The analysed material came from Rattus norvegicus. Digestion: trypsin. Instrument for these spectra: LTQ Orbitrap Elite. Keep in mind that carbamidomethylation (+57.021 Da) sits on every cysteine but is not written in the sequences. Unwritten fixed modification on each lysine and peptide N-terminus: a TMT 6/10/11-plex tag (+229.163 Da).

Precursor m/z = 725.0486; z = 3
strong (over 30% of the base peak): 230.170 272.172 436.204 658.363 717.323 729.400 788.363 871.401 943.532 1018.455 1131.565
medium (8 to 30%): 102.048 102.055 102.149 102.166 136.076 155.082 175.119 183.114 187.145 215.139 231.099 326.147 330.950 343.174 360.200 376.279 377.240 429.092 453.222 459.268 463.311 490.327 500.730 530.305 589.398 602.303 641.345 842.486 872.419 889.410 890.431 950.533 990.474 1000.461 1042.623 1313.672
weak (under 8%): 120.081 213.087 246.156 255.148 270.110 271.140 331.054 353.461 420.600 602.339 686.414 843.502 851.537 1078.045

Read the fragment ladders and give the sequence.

For the precursor at m/z 725.0486 in charge state 3+, the neutral mass is 2172.124 Da.

y series (read from the C-terminus; start 19.018, water plus a proton):
y1 175.119: +156.101 = R
y2 246.156: +71.037 = A
y3 360.200: +114.044 = N
y4 459.268: +99.068 = V
y5 530.305: +71.037 = A
y6 658.363: +128.058 = Q
y7 729.400: +71.037 = A
y8 842.486: +113.086 = L/I
y9 943.532: +101.046 = T
The last y ion falls 1229.60 short of MH+, which corresponds to residues left unassigned

The b-ion series, read from the N-terminus, with a start of 1.007 (one proton):
b(n) 602.303: +601.296 = residues left unassigned
b(n) 717.323: +115.020 = D
b(n) 788.363: +71.040 = A
b(n) 889.410: +101.047 = T
b(n) 1018.455: +129.045 = E

Joining the ladders at b 1018.455 and y 943.532: 212.15 = a gap (could be L/I + V, in either order)

Sequence with mass gaps: [gap 601.296]DATE[gap 212.15]TLAQAVNAR. Any L could be I.

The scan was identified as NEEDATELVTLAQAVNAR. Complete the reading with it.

- [TMT6plex]-NEE: calculated 601.291, observed 601.296
- LV: calculated 212.152, observed 212.15
Calculated mass 2172.123 Da; observed 2172.124 Da.

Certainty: 99%
Fragment annotation: 102.055 (Imm-E), 175.119 (y1), 187.145 (TL-28 internal), 213.087 (TE-18 internal), 215.139 (TL internal), 230.170 (whole tag), 231.099 (TE internal), 246.156 (y2), 271.140 (AQA internal), 343.174 (y3-17), 360.200 (y3), 459.268 (y4), 530.305 (y5), 602.303 (b3), 658.363 (y6), 717.323 (b4), 729.400 (y7), 788.363 (b5), 842.486 (y8), 871.401 (b6-18), 889.410 (b6), 943.532 (y9), 1018.455 (b7)